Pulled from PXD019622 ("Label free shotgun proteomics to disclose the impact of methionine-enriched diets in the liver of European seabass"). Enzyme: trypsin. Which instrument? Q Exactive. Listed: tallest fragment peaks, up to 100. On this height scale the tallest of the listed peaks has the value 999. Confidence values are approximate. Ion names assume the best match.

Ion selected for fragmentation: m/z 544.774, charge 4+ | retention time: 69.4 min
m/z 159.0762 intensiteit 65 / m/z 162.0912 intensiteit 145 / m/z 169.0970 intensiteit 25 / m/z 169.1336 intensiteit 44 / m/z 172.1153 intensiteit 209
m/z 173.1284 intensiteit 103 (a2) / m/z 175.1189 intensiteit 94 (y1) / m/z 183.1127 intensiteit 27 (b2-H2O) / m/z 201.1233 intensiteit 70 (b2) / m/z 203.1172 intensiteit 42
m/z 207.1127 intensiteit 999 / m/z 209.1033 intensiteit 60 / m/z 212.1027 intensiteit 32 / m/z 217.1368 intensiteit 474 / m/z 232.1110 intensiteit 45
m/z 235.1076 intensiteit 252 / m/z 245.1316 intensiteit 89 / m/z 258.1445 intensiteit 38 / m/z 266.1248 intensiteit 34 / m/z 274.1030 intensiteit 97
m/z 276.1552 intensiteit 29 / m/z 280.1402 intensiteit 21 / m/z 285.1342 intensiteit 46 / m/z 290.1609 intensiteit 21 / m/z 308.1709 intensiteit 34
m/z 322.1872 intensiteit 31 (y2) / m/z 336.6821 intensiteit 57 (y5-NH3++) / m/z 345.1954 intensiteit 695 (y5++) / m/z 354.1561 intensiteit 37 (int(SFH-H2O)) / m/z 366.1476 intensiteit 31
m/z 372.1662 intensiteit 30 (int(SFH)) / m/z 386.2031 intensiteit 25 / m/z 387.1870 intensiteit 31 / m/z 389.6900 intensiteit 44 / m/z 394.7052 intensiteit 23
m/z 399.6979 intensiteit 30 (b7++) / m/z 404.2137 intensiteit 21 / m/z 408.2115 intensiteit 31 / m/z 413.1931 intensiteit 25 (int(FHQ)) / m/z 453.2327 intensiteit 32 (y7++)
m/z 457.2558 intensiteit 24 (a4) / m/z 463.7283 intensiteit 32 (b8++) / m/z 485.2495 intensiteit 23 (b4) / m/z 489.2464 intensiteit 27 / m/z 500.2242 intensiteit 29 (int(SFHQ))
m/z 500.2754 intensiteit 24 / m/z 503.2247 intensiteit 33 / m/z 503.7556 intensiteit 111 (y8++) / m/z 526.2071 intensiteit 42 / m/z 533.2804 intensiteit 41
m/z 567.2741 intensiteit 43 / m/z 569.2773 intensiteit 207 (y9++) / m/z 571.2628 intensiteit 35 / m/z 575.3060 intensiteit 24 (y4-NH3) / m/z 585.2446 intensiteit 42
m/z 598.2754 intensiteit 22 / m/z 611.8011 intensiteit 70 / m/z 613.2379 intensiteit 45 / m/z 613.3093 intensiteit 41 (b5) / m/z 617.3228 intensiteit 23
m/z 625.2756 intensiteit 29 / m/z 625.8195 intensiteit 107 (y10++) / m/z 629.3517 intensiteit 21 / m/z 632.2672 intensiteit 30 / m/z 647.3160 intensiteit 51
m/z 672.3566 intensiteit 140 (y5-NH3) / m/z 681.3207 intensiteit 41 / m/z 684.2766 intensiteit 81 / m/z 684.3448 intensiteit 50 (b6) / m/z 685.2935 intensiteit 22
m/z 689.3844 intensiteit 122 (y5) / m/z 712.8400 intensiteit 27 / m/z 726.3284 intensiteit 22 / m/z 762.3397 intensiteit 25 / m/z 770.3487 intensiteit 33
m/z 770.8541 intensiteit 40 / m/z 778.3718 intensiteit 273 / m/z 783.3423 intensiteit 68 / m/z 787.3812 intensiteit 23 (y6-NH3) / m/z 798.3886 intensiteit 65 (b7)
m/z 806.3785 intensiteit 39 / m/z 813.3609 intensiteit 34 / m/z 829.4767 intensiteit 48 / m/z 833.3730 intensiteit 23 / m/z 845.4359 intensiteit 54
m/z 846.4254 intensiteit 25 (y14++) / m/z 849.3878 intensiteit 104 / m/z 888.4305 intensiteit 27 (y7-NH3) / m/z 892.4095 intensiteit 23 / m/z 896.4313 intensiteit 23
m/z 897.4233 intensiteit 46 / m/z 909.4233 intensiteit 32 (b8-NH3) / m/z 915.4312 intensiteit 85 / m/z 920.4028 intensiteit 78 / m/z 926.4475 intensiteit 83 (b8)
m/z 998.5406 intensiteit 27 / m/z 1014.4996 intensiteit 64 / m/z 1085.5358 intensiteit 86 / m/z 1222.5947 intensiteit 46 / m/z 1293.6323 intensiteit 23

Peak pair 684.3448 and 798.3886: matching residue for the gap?
The residue matching the gap of 114.0438 is asparagine (N), residue mass 114.0429.

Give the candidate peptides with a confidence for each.
LSFHQANQLMTTDPNRFR
Estimated probability: 0.99
Runners-up: none
Probable second peptide in the scan: SFMISADMAHAVHPNYQEK [z=4] - b2 235.1076, y2 276.1552, b3 366.1476, y3 404.2137, y4 567.2741, y5 681.3207, y6 778.3718, y7 915.4312, y8 1014.4996, y9 1085.5358, y10 1222.5947, y11 1293.6323